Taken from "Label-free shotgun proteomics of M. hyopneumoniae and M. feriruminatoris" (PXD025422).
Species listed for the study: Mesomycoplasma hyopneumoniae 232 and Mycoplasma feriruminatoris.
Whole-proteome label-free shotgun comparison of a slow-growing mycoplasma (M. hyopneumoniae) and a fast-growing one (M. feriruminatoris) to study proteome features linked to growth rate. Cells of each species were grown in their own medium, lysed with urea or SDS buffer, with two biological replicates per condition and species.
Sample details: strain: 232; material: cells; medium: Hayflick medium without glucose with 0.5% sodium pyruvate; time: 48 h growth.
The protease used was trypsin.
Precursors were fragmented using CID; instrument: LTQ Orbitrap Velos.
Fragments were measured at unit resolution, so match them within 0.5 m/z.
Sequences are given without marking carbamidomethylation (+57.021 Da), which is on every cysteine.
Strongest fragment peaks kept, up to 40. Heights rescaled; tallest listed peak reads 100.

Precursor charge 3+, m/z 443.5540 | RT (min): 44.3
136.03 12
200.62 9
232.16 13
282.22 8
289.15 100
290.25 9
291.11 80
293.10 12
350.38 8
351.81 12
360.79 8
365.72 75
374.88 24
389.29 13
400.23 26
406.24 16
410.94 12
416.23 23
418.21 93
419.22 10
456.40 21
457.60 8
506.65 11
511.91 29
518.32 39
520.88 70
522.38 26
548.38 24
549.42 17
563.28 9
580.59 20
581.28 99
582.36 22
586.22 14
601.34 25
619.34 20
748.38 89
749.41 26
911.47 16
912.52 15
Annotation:
| m/z | ion |
|---|---|
| 232.16 | y2 +GR |
| 289.15 | y3 +G |
| 418.21 | y4 +E |
| 581.28 | y5 +Y |
| 291.11 | y5++ |
| 406.24 | y7++ +TE |
| 389.29 | b3 +KFL |
| 518.32 | b4 +E |
| 619.34 | b5 +T |
| 748.38 | b6 +E |
| 374.88 | b6++ |
| 911.47 | b7 +Y |
| 456.40 | b7++ |
| 520.88 | b8++ +E |
| 400.23 | y4-H2O |
| 563.28 | y5-H2O |
| 282.22 | y5-H2O++ |
| 365.72 | b6-H2O++ |
| 511.91 | b8-H2O++ |
| 136.03 | Imm-Y |
| 419.22 | y4 13C |
| 582.36 | y5 13C |
| 749.41 | b6 13C |
Best candidate: KFLETEYEGGR, very high, 99%
Modified residues: none
Elemental formula: C59H89N15O20
Mass error: -0.5 ppm
Bond coverage: 7 of 10
Neutral mass: 1327.640 Da